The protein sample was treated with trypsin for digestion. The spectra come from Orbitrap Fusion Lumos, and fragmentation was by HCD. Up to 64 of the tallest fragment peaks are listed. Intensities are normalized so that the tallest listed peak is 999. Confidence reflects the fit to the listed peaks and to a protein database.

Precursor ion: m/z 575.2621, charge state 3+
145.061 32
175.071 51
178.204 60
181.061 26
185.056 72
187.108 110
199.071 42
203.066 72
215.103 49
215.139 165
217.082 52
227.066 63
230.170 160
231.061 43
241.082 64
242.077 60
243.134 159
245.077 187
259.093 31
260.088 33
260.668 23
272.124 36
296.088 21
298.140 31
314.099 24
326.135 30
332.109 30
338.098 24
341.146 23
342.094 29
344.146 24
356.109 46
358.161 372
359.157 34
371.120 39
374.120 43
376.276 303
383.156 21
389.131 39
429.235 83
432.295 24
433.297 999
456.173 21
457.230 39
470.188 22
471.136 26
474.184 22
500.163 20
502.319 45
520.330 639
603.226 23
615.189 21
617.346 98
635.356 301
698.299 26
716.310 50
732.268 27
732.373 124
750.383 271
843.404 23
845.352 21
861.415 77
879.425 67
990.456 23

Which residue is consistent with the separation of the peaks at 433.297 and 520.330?
Observed difference: 87.033. Matching residue: serine (S). Residue mass: 87.032.

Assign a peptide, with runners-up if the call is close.
1. IEDVGSDEEDDSGK[+229.1629] - 99%

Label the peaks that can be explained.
{"145.061": "internal GS", "175.071": "internal SD-CO", "185.056": "internal SD-H2O", "187.108": "internal DV-CO", "203.066": "internal SD", "215.103": "internal DV", "215.139": "a2", "217.082": "internal ED-CO", "227.066": "internal ED-H2O", "230.170": "cleaved tag", "231.061": "internal DD", "241.082": "internal EE-H2O", "242.077": "internal GSD-H2O", "243.134": "b2", "245.077": "internal ED", "259.093": "internal EE", "260.088": "internal GSD", "260.668": "y3^2", "272.124": "internal DVG", "314.099": "internal SDE-H2O", "326.135": "internal EDV-H2O", "332.109": "internal SDE", "344.146": "internal EDV", "356.109": "internal DEE-H2O", "358.161": "b3", "359.157": "internal DVGS", "374.120": "internal DEE", "376.276": "y1", "389.131": "internal GSDE", "429.235": "a4", "433.297": "y2", "457.230": "b4", "502.319": "y3-H2O", "520.330": "y3", "617.346": "y4-H2O", "635.356": "y4", "698.299": "b7-H2O", "716.310": "b7", "732.373": "y5-H2O", "750.383": "y5", "845.352": "b8", "861.415": "y6-H2O", "879.425": "y6", "990.456": "y7-H2O"}

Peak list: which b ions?
b2, b3, b4, b7 and b8.

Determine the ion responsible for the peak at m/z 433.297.
m/z 433.297 is due to y2, that is, the last 2 residues (GK), charge 1+.

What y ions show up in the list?
y1, y2, y3, y4, y5 and y6.